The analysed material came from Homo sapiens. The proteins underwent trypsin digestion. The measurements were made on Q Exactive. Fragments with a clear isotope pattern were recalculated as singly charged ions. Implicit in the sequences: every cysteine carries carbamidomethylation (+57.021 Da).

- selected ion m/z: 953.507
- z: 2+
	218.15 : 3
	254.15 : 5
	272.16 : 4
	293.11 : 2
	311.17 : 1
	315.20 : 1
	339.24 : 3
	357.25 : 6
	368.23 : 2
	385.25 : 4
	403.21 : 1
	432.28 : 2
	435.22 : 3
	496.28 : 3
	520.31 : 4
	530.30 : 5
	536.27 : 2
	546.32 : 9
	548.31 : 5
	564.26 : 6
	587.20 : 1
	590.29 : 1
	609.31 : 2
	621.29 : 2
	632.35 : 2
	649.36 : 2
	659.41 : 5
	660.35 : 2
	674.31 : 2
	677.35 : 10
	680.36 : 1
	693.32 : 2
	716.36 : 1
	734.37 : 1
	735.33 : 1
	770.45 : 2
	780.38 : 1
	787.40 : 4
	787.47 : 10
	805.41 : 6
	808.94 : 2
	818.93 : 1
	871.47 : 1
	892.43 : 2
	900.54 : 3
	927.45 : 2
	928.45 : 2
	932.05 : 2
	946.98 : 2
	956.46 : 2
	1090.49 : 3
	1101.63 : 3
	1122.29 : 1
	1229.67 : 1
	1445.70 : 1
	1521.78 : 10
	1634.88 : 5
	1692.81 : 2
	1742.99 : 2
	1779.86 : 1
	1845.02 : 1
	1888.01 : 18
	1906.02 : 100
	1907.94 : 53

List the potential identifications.
IGTIYEGASNIQLNTIAK
How sure: 99%

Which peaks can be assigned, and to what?
ion	m/z
precursor	1906.02
b6	677.35
y7	787.47
y14	1521.78
y5	546.32
a4	357.25
b8	805.41
b5-H2O	530.30
b3-H2O	254.15
y6	659.41
y15	1634.88
b5	548.31
a5	520.31
b8-H2O	787.40
b3	272.16
b4	385.25
GTIY internal	435.22
y8	900.54
y2	218.15
y10	1101.63
y4	432.28
b9	892.43
a6	649.36
y15-H2O(2+)	808.94
y7-NH3	770.45
b7-H2O	716.36
b7	734.37
y12	1229.67

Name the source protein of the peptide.
Short/branched chain specific acyl-CoA dehydrogenase, mitochondrial (ACADSB, P45954), residues 409 to 426.

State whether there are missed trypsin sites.
Zero.

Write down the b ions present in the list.
b3, b4, b5, b6, b7, b8 and b9.